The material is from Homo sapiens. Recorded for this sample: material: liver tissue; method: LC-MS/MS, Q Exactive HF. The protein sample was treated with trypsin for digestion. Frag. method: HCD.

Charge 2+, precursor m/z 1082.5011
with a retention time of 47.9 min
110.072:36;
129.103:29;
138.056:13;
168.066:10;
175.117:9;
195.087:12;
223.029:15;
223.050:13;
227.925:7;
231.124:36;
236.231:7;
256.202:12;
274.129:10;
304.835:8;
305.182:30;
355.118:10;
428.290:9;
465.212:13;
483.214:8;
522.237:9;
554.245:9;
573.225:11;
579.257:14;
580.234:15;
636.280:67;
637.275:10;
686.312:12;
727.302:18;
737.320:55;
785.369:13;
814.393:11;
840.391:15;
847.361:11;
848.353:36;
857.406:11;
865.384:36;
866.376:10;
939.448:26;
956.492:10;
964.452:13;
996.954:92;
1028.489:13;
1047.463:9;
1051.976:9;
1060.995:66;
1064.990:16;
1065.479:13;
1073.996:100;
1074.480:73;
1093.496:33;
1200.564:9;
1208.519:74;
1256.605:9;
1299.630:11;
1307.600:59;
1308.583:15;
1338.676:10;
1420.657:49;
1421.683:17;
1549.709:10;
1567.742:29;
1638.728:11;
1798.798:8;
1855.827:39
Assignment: (carb)-KHGC(cam)AFLVDEVQTGGGC(cam)TGK
Match probability: 99%
Other candidates: none found
Elemental formula: C89H142N28O31S2
Monoisotopic mass: 2162.9837 Da
Precursor mass error: +1.8 ppm
Matched intensity: 66%
Protein match: 4-aminobutyrate aminotransferase, mitochondrial (ABAT, P80404)
Position in protein: 318-337
Taxon: Homo sapiens
Residues the ladder does not order: C4-A5, T18-K20
Assigned peaks: 110.072 imm H; 129.103 y1-H2O+; 195.087 internal HG; 305.182 y3+; 355.118 internal HGC(cam); 465.212 y4+; 522.237 y5+; 579.257 y6+; 580.234 b5-NH3+; 636.280 y7+; 727.302 b6-NH3+; 737.320 y8+; 840.391 b7-NH3+; 847.361 y9-H2O+; 848.353 y9-NH3+; 857.406 b7+; 865.384 y9+; 939.448 b8-NH3+; 956.492 b8+; 964.452 y10+; 996.954 y19++; 1073.996 prec-NH3++; 1093.496 y11+; 1200.564 b10+; 1208.519 y12+; 1299.630 b11+; 1307.600 y13+; 1420.657 y14+; 1549.709 y15-H2O+; 1567.742 y15+; 1798.798 y17+; 1855.827 y18+